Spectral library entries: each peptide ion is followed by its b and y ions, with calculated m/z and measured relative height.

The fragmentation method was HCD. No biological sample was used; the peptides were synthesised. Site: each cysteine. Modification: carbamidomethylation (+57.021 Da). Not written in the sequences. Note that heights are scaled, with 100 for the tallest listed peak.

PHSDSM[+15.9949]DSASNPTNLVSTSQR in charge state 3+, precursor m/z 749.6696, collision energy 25
175.119	7	y1
235.119	9	b2
390.210	12	y3
437.156	9	b8(2+)
472.674	8	b9(2+)
491.257	17	y4
516.190	9	b10(2+)
551.796	65	y10(2+)
573.212	16	b11(2+)
578.289	100	y5
608.818	7	y11(2+)
621.738	5	b12(2+)
672.262	14	b13(2+)
677.358	91	y6
729.284	25	b14(2+)
785.826	60	b15(2+)
790.442	30	y7
835.360	6	b16(2+)
873.304	6	b8
904.485	39	y8
944.341	18	b9
1005.532	10	y9
1031.373	11	b10
1102.585	30	y10
1145.416	42	b11

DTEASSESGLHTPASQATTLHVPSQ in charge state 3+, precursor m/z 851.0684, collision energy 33
147.076	45	y1
217.082	57	b2
234.108	27	y2
331.161	100	y3
346.124	39	b3
417.162	18	b4
430.230	18	y4
504.194	7	b5
567.289	12	y5
680.373	4	y6
787.900	6	y15(2+)
882.468	8	y8
916.469	6	y18(2+)
1024.506	3	y20(2+)
1068.022	6	y21(2+)
1103.540	5	y22(2+)
1168.596	3	y11
1336.686	8	y13

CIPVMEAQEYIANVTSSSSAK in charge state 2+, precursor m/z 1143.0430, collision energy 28
274.122	42	b2
392.214	5	y4
470.243	15	b4
479.246	6	y5
566.278	15	y6
601.284	7	b5
667.326	38	y7
730.326	7	b6
766.394	14	y8
801.363	6	b7
880.437	39	y9
951.474	73	y10
1006.486	100	y19(2+)
1058.464	13	b9
1064.558	29	y11
1221.528	5	b10
1227.622	41	y12
1356.664	26	y13
1484.723	16	y14
1555.760	16	y15

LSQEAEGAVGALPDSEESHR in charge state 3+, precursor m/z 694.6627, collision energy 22
175.119	7	y1
201.123	12	b2
329.182	9	b3
458.225	13	b4
478.707	28	y8(2+)
529.262	14	b5
599.278	25	y11(2+)
648.813	25	y12(2+)
658.304	16	b6
684.331	14	y13(2+)
712.842	70	y14(2+)
777.363	60	y15(2+)
812.882	100	y16(2+)
877.403	86	y17(2+)
885.431	11	b9
942.453	9	b10
956.407	39	y8
984.948	9	y19(2+)

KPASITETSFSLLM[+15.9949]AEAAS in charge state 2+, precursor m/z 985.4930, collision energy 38
106.050	4	y1
177.087	14	y2
226.155	23	b2
248.124	3	y3
297.192	25	b3
384.224	21	b4
497.308	51	b5
531.777	4	b10(2+)
575.293	28	b11(2+)
598.356	19	b6
631.835	9	b12(2+)
727.398	40	b7
828.446	44	b8
897.453	37	b17(2+)
915.478	54	b9
1062.547	42	b10
1149.579	100	b11
1262.663	96	b12
1375.747	31	b13

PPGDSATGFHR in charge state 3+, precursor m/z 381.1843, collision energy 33
156.593	16	y2(2+)
175.119	67	y1
230.127	15	y3(2+)
258.638	11	y4(2+)
309.161	13	y5(2+)
312.178	57	y2
367.161	32	b4
454.193	54	b5
459.246	36	y3
516.268	100	y4
522.747	7	y10(2+)
525.230	21	b6
617.315	60	y5
683.299	5	b8
688.353	14	y6
775.385	21	y7
890.411	13	y8
947.433	34	y9

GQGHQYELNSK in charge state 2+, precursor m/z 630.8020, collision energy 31
147.113	74	y1
186.087	37	b2
234.145	100	y2
243.109	3	b3
348.188	68	y3
380.168	59	b4
457.212	3	b8(2+)
461.272	48	y4
508.226	53	b5
509.751	83	y8(2+)
514.233	5	b9(2+)
538.262	71	y9(2+)
590.314	28	y5
602.291	5	y10(2+)
671.290	33	b6
753.378	93	y6
800.332	57	b7
881.436	80	y7
913.416	47	b8
1018.495	16	y8
1027.459	38	b9
1075.517	60	y9
1114.491	23	b10

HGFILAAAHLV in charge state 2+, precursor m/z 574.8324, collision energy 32
118.086	5	y1
195.088	40	b2
231.170	10	y2
320.184	3	b6(2+)
342.156	20	b3
355.703	6	b7(2+)
368.229	20	y3
391.221	3	b8(2+)
439.266	4	y4
455.240	15	b4
459.751	96	b9(2+)
510.303	6	y5
516.293	24	b10(2+)
568.324	10	b5
581.341	5	y6
639.361	12	b6
694.425	8	y7
710.398	21	b7
781.436	100	b8
807.509	6	y8
918.494	8	b9
954.577	7	y9
1011.599	14	y10

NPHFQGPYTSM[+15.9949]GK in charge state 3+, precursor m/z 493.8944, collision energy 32
147.113	7	y1
204.134	17	y2
212.103	4	b2
248.619	3	b4(2+)
270.128	5	y5(2+)
312.648	6	b5(2+)
341.159	8	b6(2+)
349.162	11	b3
351.170	15	y3
389.685	7	b7(2+)
400.186	31	y7(2+)
428.697	3	y8(2+)
438.202	47	y4
471.217	4	b8(2+)
496.230	10	b4
539.249	100	y5
624.289	8	b5
634.790	2	y11(2+)
681.310	60	b6
683.316	5	y12(2+)
702.313	61	y6
799.365	17	y7
856.387	11	y8
941.426	4	b8
1131.514	1	y10

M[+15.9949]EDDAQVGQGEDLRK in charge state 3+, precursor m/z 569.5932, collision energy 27
147.113	1	y1
266.166	4	y4(2+)
277.085	17	b2
359.198	9	y6(2+)
392.112	3	b3
416.298	7	y3
423.227	4	y7(2+)
451.738	39	y8(2+)
501.272	28	y9(2+)
507.139	3	b4
531.325	5	y4
565.302	14	y10(2+)
578.176	6	b5
600.820	27	y11(2+)
658.334	14	y12(2+)
660.367	3	y5
706.235	23	b6
715.847	100	y13(2+)
717.389	32	y6
780.368	28	y14(2+)
805.303	5	b7
845.448	8	y7
902.469	31	y8
1001.537	7	y9

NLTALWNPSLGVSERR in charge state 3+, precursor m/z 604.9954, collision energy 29
175.119	1	y1
228.134	12	b2
329.182	2	b3
331.220	2	y2
400.219	2	b4
500.780	6	y9(2+)
513.303	1	b5
557.802	10	y10(2+)
646.363	3	y5
650.841	35	y11(2+)
707.383	25	y12(2+)
742.902	46	y13(2+)
793.426	100	y14(2+)
813.425	1	b7
849.968	1	y15(2+)
1000.553	1	y9

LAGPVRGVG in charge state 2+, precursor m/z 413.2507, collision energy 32
175.108	1	y2
185.128	37	b2
232.129	1	y3
242.150	5	b3
244.153	1	y5(2+)
292.679	30	y6(2+)
321.190	11	y7(2+)
326.200	1	b7(2+)
339.203	1	b4
356.709	1	y8(2+)
375.735	1	b8(2+)
388.230	7	y4
487.299	12	y5
584.352	18	y6
594.372	1	b6
641.373	100	y7
651.394	1	b7
712.410	54	y8
750.462	1	b8